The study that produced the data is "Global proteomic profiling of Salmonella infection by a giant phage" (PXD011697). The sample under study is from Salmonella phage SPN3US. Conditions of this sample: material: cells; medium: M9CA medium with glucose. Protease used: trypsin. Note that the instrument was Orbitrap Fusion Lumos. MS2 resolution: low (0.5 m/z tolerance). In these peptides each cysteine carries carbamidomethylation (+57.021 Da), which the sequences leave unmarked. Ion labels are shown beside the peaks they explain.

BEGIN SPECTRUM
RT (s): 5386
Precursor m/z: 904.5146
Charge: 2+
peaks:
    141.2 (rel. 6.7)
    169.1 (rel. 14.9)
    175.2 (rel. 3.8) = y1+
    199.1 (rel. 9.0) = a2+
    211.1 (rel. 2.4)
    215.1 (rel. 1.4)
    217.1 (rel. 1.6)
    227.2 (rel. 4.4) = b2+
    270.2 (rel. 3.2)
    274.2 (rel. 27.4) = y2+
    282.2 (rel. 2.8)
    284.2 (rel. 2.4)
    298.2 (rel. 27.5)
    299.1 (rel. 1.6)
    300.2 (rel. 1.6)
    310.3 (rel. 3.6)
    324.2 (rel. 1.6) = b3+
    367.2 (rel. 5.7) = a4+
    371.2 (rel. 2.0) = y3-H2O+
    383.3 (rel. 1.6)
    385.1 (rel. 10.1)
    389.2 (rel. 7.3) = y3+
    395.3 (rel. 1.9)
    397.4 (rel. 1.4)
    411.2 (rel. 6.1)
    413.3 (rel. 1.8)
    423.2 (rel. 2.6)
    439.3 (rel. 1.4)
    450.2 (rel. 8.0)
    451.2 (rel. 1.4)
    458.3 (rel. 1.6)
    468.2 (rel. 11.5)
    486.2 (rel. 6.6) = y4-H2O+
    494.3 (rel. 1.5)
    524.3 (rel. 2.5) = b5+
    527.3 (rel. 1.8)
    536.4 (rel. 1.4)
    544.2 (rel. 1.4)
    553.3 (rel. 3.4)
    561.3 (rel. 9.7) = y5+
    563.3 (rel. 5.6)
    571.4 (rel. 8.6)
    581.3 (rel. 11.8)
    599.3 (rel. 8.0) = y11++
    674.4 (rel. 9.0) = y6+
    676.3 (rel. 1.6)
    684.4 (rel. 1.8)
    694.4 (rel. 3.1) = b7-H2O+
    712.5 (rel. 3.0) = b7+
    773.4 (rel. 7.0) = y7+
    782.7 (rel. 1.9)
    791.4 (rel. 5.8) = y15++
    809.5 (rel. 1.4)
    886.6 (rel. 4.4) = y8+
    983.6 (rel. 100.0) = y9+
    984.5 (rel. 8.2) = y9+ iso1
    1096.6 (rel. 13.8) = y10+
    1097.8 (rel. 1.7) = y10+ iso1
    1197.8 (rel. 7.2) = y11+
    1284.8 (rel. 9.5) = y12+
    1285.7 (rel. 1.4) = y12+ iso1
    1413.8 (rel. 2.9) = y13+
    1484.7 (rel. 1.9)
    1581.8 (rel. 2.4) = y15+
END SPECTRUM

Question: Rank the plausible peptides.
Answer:
* LLPAESTLPLVIGDDVR [0.99]